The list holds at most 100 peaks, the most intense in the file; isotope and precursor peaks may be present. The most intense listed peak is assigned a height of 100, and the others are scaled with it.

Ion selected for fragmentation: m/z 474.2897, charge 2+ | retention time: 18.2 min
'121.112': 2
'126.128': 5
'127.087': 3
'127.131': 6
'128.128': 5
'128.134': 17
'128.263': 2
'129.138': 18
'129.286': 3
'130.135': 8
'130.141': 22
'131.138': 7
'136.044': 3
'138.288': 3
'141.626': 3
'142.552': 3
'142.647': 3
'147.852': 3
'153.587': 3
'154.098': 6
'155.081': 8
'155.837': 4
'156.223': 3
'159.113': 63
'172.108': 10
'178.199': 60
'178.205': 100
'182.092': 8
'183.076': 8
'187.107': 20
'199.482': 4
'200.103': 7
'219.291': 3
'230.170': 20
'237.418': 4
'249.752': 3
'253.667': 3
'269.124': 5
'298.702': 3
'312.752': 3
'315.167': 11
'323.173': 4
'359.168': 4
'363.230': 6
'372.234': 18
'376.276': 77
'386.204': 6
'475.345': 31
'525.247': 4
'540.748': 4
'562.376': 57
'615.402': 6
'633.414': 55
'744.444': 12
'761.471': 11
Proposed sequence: SVQASVK[TMT6plex]
Probability correct: 0.90
Runners-up: none in contention
Formula: C38[13C]4H75N10[15N]O13 | Calculated mass: 946.5650 Da | Mass error: -0.2 ppm | Backbone bonds with an ion: 4 of 6 | Protein match: Peroxisomal bifunctional enzyme (Ehhadh, Q9DBM2) | Protein positions: 234-240 | Order not fixed by the main ion series: S1-V2, S5-V6
Assigned peaks:
- 376.276: y1
- 562.376: y3
- 633.414: y4
- 761.471: y5
- 187.107: b2
- 315.167: b3
- 386.204: b4
- 615.402: y4-H2O
- 744.444: y5-NH3
- 372.234: y5-H2O^2
- 159.113: a2
- 172.108: int(QA-CO)
- 200.103: int(QA)
- 230.170: intact tag
- 126.128: reporter ion
- 127.131: reporter ion
- 128.128: reporter ion
- 128.134: reporter ion
- 129.138: reporter ion
- 130.135: reporter ion
- 130.141: reporter ion
- 131.138: reporter ion

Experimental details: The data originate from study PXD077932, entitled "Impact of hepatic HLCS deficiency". The biological material was derived from Mus musculus. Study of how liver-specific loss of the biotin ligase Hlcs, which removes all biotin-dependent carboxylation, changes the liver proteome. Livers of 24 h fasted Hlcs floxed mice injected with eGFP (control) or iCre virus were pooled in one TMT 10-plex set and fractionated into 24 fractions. Recorded for this sample: run type: fraction series; material: liver; genotype: Hlcs floxed; time: 24 h fasted; tmt mix: eGFP-injected control and iCre-injected Hlcs liver knockout; fraction: 10. Digestion enzyme: trypsin. How were the spectra acquired? On Orbitrap Fusion Lumos, using HCD.